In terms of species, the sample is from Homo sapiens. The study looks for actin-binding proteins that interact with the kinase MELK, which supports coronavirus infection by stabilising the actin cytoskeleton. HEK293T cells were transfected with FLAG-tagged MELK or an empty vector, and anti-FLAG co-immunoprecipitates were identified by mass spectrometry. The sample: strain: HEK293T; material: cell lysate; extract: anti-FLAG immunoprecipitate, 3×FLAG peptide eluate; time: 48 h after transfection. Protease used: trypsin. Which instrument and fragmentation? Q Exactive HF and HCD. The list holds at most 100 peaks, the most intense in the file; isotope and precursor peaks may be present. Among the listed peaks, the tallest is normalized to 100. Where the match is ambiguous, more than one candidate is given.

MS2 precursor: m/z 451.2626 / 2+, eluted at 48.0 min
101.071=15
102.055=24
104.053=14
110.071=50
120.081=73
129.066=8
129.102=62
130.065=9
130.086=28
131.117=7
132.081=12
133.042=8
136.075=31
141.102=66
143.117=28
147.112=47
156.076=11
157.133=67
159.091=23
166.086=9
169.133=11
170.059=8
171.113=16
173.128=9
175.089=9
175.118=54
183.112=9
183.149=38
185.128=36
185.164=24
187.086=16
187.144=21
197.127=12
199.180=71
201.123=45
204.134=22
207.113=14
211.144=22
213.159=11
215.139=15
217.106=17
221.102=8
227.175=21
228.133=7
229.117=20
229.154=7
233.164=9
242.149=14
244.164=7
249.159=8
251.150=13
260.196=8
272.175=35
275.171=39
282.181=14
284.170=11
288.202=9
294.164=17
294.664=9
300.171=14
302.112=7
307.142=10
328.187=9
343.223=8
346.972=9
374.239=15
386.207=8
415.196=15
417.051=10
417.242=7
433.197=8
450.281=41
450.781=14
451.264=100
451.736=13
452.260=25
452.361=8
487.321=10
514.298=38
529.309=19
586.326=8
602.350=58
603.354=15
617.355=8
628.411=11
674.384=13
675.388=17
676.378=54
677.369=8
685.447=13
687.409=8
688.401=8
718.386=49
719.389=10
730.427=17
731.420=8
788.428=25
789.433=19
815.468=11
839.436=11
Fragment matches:
147.112,y1
204.134,y2
275.171,y3
374.239,y4
487.321,y5
244.164,y5 2+
602.350,y6
788.428,y7
300.171,b2
415.196,b3
129.102,y1-H2O
130.086,y1-NH3
386.207,y7-NH3 2+
272.175,a2
159.091,imm. W
603.354,y6 iso1
789.433,y7 iso1
ID: LWDLVAGK, probability 99%
Modified residues: none; Mass error: +4.1 ppm; Explained intensity: 21%; Bonds covered: 7 of 7; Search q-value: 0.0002; Protein match: Pleiotropic regulator 1 (PLRG1, O43660); Location: 356-363; Species: Homo sapiens; Residues whose order the peaks leave open: none